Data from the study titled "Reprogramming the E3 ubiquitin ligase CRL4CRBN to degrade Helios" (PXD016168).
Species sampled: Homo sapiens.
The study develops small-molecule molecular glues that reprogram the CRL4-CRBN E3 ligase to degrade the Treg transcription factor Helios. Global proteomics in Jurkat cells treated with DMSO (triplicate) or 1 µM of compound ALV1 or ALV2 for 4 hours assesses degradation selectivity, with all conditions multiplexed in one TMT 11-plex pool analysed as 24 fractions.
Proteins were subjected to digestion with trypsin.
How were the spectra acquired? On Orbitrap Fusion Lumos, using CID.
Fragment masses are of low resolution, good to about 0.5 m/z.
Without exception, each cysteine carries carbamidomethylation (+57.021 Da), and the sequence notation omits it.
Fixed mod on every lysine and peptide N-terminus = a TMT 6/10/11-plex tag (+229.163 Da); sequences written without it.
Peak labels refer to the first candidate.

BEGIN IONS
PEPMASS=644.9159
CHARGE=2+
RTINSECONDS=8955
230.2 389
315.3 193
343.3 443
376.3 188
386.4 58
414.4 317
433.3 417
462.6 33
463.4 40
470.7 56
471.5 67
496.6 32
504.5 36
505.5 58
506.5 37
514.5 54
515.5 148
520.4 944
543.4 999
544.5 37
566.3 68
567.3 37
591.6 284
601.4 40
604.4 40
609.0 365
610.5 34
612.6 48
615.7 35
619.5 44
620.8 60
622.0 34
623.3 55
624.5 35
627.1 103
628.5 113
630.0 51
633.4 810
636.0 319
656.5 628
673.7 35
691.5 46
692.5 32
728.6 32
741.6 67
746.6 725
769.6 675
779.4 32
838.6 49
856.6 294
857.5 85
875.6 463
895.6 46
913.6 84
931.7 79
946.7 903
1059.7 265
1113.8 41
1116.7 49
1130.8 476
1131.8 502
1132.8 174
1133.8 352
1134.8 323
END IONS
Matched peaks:
m/z 376.3: y1
m/z 433.3: y2
m/z 520.4: y3
m/z 633.4: y4
m/z 746.6: y5
m/z 875.6: y6
m/z 946.7: y7
m/z 343.3: b1
m/z 414.4: b2
m/z 543.4: b3
m/z 656.5: b4
m/z 769.6: b5
m/z 856.6: b6
m/z 913.6: b7
m/z 728.6: y5-18
m/z 838.6: b6-18
m/z 895.6: b7-18
m/z 315.3: a1
m/z 386.4: a2
m/z 515.5: a3
m/z 628.5: a4
m/z 741.6: a5
m/z 636.0: precursor-18^2
m/z 544.5: b3 13C
m/z 857.5: b6 13C
Assignment: LAELLSGK, probability 99%
Mods: only the fixed ones
Molecular formula: C53[13C]8H107N11[15N]2O16
Calculated monoisotopic mass: 1287.8168 Da
Mass error: +0.4 ppm
Cleavages seen: 7 of 7
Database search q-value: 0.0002
Protein: Calpain-15 (CAPN15, O75808)
Location: 286-293